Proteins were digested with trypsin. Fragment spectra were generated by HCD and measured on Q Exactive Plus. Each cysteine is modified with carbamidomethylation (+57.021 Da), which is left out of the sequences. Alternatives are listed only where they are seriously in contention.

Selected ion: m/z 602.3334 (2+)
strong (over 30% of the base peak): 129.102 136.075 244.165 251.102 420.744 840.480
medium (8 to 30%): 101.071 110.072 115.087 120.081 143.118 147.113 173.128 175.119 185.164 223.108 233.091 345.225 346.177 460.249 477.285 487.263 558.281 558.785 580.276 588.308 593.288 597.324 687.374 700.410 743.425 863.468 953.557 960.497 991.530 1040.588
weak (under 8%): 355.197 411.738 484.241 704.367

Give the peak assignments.
147.113,y1
244.165,y2
743.425,y6
840.480,y7
420.744,y7++
953.557,y8
477.285,y8++
1040.588,y9
251.102,b2
960.497,b8
129.102,y1-H2O
411.738,y7-H2O++
233.091,b2-H2O
346.177,b3-H2O
223.108,a2
355.197,internal PEK
484.241,internal PEKE
597.324,internal PEKEL
136.075,immonium Y

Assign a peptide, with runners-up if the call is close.
YSLPEKELPK (prob. 99%)

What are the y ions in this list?
y1, y2, y6, y7, y8 and y9.

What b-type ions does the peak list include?
b2 and b8.

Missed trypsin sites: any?
1, C-terminal to K6.

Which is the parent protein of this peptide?
Glutamate decarboxylase (Mp_3g23860, A0AAF6B451), residues 33 to 42 (other genes whose proteins hold it: 1).